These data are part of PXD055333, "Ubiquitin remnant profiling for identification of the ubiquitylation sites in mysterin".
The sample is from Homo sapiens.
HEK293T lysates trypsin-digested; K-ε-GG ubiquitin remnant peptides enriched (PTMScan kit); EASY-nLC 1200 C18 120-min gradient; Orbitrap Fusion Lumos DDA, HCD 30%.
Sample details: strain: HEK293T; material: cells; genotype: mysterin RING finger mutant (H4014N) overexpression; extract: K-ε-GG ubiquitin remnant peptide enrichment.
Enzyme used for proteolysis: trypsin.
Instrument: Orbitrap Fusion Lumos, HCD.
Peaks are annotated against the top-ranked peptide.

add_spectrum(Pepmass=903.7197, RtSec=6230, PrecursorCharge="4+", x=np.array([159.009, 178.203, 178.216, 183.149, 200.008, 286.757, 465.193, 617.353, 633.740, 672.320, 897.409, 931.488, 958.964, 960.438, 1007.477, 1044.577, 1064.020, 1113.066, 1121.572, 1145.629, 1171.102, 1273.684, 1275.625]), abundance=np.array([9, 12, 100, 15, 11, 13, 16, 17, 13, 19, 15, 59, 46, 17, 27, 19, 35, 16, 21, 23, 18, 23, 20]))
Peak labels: y5+ 617.353, y7+ 931.488, b16++ 958.964, b17++ 1007.477, y8+ 1044.577, b18++ 1064.020, y9+ 1145.629, y10+ 1273.684, b22-H2O++ 1275.625
Candidates:
#1 LAEC(+57.02)K(+114.04)LAIIHC(+57.02)AGYSDPILVQTLWQDIIEK (0.90)
Mods: carbamidomethylation on C4, a diglycine remnant of ubiquitin on K5 and carbamidomethylation on C11
Elemental formula: C162H259N41O48S2
Monoisotopic mass: 3610.8528 Da
Mass error: -0.8 ppm
Share of listed intensity explained: 48%
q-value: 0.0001
Organism: Homo sapiens
Observed mass: 3610.850 Da